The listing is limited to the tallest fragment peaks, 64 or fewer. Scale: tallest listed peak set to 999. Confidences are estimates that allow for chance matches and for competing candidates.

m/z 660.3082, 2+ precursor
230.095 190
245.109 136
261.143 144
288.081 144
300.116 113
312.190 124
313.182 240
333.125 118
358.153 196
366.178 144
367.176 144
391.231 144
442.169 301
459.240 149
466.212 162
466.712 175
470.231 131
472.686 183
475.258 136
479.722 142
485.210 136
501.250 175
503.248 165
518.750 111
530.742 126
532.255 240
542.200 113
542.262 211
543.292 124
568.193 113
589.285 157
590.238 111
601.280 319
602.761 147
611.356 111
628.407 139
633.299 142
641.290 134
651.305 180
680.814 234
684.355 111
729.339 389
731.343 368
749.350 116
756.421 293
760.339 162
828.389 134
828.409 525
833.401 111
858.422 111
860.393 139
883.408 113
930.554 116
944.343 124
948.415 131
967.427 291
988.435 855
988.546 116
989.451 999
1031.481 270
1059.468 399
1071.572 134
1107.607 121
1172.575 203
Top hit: MLGPMAQMAGALE (very high)
PTMs: none
Share of listed intensity explained: 20%
Backbone bonds with an ion: 4 of 12
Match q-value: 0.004
Taxon: Caulobacter vibrioides
Measured neutral mass: 1318.602 Da
Matched peaks: 261.143 is y2, 601.280 is b6, 729.339 is b7, 988.435 is b10, 1059.468 is b11, 1031.481 is a11, 651.305 is precursor-18^2

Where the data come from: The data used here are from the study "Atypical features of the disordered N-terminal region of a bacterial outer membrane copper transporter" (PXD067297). Source organism: Caulobacter vibrioides NA1000. Experimental condition: strain: NA1000; medium: PYE. Enzyme used for proteolysis: trypsin. Mass spectrometer: timsTOF Pro.